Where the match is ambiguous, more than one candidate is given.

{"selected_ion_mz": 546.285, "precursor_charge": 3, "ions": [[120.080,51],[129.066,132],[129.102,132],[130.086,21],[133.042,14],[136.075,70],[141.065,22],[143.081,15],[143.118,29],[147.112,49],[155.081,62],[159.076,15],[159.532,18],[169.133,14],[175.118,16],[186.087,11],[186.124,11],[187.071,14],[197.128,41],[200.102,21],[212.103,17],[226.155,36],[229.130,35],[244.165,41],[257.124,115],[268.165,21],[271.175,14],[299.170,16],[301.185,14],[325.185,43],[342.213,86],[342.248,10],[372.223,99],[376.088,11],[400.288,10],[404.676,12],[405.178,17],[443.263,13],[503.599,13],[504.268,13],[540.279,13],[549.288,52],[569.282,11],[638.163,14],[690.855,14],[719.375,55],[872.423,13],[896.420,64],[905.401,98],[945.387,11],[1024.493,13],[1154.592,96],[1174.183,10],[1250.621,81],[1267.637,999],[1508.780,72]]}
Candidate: QQLQMEVKMLSSSK
How sure: 90%
Modified residues: none | Molecular formula: C68H121N19O23S2 | Backbone bonds with an ion: 4 of 13 | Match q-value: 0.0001 | Protein: Ski-like protein (SKIL, P12757) | Location: 553-566 | Taxon: Homo sapiens | Stretches of unproven order: Q4-S13
Peak annotations: 147.112 -> y1; 1267.637 -> y11; 1508.780 -> y13; 503.599 -> y13^3; 257.124 -> b2; 129.102 -> y1-H2O; 130.086 -> y1-NH3; 504.268 -> y5-NH3; 1250.621 -> y11-NH3; 229.130 -> a2; 342.213 -> a3; 540.279 -> prec-H2O^3

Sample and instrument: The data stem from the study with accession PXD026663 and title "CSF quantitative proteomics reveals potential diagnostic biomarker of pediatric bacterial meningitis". The origin of the sample is Homo sapiens. The sample: material: cerebrospinal fluid. The enzyme used for digestion was trypsin. MS/MS acquired on Q Exactive. These are deconvoluted peaks, so an ion of higher charge, the precursor included, can appear at its 1+ m/z.